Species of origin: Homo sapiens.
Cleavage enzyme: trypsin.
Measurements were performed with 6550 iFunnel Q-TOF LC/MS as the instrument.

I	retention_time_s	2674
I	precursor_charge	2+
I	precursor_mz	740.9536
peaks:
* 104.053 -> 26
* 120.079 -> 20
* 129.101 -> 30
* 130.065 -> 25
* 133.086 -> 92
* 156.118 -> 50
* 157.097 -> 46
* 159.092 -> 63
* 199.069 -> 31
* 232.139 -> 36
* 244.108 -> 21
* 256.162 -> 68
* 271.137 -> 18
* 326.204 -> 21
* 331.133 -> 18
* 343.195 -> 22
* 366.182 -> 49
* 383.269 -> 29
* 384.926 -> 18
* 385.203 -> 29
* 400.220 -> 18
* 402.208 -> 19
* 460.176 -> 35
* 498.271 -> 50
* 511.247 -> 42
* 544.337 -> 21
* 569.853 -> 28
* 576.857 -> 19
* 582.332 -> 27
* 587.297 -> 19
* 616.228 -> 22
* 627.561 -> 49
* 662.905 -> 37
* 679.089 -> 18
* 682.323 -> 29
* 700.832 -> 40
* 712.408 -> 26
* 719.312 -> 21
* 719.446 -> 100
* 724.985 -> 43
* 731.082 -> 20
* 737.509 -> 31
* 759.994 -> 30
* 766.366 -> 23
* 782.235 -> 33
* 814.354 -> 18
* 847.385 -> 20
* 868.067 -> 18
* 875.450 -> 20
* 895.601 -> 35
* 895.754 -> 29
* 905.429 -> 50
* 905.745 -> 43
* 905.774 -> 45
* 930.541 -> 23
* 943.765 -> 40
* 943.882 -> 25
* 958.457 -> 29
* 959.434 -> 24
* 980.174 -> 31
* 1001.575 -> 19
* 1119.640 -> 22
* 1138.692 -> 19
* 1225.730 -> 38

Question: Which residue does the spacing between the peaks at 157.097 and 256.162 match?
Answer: The peaks are 99.065 apart, matching valine (V) with residue mass 99.068.

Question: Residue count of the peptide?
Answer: The peptide is 13 residues long.

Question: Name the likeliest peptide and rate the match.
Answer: [+43.0058]-LVSGWVKPIIIGR
P(correct): 85%

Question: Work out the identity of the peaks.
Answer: y2 at 232.139, y8 at 895.601, y10 at 1138.692, y10^2 at 569.853, y11 at 1225.730, y12^2 at 662.905, b1 at 157.097, b2 at 256.162, b3 at 343.195, b4 at 400.220, b10-17 at 1119.640, a1 at 129.101, immonium W at 159.092

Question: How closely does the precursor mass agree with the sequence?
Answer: The computed m/z is 740.9536; the error is therefore +0.1 ppm.

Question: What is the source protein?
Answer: Isocitrate dehydrogenase [NADP] cytoplasmic (IDH1, O75874), residues 120 to 132.

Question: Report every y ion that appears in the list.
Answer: y2, y8, y10, y11 and y12.